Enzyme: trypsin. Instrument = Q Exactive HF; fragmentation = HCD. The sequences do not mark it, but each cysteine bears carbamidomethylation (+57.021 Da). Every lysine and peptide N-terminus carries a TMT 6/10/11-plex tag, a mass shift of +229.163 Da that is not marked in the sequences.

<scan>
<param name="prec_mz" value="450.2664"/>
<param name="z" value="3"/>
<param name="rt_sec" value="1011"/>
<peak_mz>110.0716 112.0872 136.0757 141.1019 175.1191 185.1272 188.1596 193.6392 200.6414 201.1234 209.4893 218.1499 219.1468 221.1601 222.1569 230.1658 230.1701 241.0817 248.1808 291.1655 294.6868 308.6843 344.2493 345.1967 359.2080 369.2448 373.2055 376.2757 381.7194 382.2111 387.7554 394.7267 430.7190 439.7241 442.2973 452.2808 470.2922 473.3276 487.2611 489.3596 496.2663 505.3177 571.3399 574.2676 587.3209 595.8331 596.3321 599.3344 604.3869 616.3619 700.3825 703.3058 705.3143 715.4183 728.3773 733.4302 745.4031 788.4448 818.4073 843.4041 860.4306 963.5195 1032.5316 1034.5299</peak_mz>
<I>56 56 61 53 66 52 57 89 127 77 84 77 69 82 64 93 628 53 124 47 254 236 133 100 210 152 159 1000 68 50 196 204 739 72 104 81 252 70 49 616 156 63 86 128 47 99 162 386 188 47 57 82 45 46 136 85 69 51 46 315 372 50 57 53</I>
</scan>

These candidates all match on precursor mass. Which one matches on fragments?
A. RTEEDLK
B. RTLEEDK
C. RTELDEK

A - RTEEDLK. Match counts for b and y ions: 13 for A, 4 for B and 8 for C.

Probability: 0.99
Peak annotations: 376.2757: y1 | 430.7190: b5²⁺ | 230.1701: cleaved tag | 489.3596: y2 | 599.3344: b3-NH3 | 860.4306: b5 | 843.4041: b5-NH3 | 470.2922: b2-NH3 | 308.6843: b3²⁺ | 604.3869: y3 | 373.2055: b4²⁺ | 728.3773: b4-NH3 | 193.6392: b1²⁺ | 733.4302: y4 | 745.4031: b4 | 112.0872: imm. R-NH3 | 963.5195: y6 | 487.2611: b6²⁺ | 616.3619: b3 | 715.4183: y4-H2O